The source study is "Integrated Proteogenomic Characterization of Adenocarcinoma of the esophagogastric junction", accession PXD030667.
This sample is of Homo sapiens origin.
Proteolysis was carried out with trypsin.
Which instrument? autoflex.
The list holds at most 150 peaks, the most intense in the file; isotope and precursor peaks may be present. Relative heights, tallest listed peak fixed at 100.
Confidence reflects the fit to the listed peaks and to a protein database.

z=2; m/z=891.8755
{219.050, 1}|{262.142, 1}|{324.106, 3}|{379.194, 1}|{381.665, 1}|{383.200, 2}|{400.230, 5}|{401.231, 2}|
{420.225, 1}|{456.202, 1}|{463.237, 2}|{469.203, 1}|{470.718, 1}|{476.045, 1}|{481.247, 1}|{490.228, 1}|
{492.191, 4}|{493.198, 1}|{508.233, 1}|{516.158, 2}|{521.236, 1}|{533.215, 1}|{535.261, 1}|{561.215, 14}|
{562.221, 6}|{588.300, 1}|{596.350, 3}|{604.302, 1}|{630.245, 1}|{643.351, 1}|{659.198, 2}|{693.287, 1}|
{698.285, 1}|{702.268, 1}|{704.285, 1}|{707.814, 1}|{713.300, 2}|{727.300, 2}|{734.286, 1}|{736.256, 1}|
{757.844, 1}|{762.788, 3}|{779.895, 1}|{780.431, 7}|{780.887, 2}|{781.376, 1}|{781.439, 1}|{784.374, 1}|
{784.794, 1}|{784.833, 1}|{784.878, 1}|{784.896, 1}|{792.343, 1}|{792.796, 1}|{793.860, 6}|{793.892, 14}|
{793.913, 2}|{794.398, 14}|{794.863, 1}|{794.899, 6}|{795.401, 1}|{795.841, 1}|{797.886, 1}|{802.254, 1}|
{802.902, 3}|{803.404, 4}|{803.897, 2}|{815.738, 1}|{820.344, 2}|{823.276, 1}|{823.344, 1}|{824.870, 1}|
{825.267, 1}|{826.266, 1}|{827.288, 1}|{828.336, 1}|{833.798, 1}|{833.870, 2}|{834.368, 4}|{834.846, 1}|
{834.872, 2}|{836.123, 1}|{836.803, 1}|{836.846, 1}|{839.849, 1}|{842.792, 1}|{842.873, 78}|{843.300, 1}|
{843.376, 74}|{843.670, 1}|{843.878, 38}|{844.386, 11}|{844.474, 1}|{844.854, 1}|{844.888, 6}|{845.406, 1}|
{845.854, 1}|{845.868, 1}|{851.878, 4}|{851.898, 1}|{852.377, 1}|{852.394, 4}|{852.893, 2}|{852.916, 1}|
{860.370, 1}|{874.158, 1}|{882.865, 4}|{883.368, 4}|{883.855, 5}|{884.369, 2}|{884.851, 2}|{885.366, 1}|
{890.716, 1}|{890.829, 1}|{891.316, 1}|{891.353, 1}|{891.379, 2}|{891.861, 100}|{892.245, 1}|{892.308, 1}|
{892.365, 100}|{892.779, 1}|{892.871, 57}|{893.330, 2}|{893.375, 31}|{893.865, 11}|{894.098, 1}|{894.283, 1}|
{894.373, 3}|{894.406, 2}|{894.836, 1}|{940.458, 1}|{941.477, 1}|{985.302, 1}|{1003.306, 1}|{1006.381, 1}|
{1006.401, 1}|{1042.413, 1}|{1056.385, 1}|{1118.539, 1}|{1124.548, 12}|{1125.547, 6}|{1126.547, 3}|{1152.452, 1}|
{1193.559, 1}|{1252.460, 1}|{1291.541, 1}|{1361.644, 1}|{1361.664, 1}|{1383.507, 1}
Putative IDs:
1. RS(+79.97)PAS(+79.97)PSC(+57.02)PSPVPQR (99%)
Mods: phosphorylation on S2, phosphorylation on S5 and carbamidomethylation on C8
Calculated mass: 1781.7321 Da
Precursor error: +2.4 ppm
Protein: TANK-binding kinase 1-binding protein 1 (TBKBP1, A7MCY6)
Protein positions: 384-398
Neutral mass: 1781.736 Da
Residues the ladder does not order: R1-S2, P3-A4, P6-S7, P9-S10, P11-V12, P13-R15
Matched peaks: {"400.230": "y3", "596.350": "y5", "780.431": "y7", "940.458": "y8", "1124.548": "y10", "1291.541": "y11", "324.106": "b2", "492.191": "b4", "659.198": "b5", "1003.306": "b8", "1383.507": "b12", "383.200": "y3-NH3", "1193.559": "y11-H3PO4", "1361.664": "y13-H3PO4", "561.215": "b5-H3PO4", "825.267": "b7-H2O", "985.302": "b8-H2O", "842.873": "precursor-H3PO4++", "882.865": "precursor-H2O++", "401.231": "y3 M+1", "493.198": "b4 M+1", "562.221": "b5-H3PO4 M+1", "781.439": "y7 M+1", "826.266": "b7-H2O M+1", "843.376": "precursor-H3PO4++ M+1", "843.878": "precursor-H3PO4++ M+2", "844.386": "precursor-H3PO4++ M+3", "883.368": "precursor-H2O++ M+1", "1125.547": "y10 M+1", "1126.547": "y10 M+2"}